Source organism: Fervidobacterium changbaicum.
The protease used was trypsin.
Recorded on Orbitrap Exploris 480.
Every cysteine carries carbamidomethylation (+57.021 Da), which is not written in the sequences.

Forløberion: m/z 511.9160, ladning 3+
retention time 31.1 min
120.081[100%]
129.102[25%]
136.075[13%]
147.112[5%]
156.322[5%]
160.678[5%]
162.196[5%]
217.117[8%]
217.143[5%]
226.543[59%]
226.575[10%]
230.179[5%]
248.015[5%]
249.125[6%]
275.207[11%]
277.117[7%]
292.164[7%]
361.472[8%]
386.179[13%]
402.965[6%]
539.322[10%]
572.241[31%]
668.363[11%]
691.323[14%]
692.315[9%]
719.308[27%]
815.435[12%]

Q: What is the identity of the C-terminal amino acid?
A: Lysine, i.e. K.

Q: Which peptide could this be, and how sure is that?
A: RNDEGFFETYKK
Confidence: high

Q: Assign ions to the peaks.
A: immonium F at 120.081, y1-H2O at 129.102, immonium Y at 136.075, y1 at 147.112, internal FE-CO at 249.125, y2 at 275.207, internal FE at 277.117, internal YK at 292.164, b3 at 386.179, y4 at 539.322, b5 at 572.241, y5 at 668.363, b6 at 719.308, y6 at 815.435

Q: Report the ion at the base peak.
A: The ion immonium F accounts for m/z 120.081: the immonium ion of phenylalanine.

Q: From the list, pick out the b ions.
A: b3, b5 and b6.

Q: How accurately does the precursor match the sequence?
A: From the calculated m/z, 511.9159, an error of +0.1 ppm follows.